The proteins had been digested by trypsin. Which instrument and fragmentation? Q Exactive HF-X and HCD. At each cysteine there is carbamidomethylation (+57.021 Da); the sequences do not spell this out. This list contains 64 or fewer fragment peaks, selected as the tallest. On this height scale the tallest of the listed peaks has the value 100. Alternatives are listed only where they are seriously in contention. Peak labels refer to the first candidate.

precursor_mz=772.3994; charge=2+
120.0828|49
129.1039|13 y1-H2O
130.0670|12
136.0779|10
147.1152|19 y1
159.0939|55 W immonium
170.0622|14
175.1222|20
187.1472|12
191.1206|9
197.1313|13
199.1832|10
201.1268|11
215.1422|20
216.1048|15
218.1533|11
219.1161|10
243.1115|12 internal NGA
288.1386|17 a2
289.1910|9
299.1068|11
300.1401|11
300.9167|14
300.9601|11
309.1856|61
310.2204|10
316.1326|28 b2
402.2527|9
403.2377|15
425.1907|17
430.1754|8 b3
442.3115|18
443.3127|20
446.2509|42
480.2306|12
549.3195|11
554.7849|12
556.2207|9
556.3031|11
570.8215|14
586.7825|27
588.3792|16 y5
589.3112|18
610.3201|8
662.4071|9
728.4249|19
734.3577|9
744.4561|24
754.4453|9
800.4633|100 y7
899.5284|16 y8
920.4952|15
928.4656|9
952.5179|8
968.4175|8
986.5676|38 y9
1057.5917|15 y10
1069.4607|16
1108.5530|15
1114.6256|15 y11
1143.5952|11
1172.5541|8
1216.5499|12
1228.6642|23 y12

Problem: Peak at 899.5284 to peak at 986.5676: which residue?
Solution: The gap equals 87.0392 and corresponds to serine (S), which has a residue mass of 87.0320.

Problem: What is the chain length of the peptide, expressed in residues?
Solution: Number of residues: 14.

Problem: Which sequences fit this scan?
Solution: WENGASVPDINTLK - high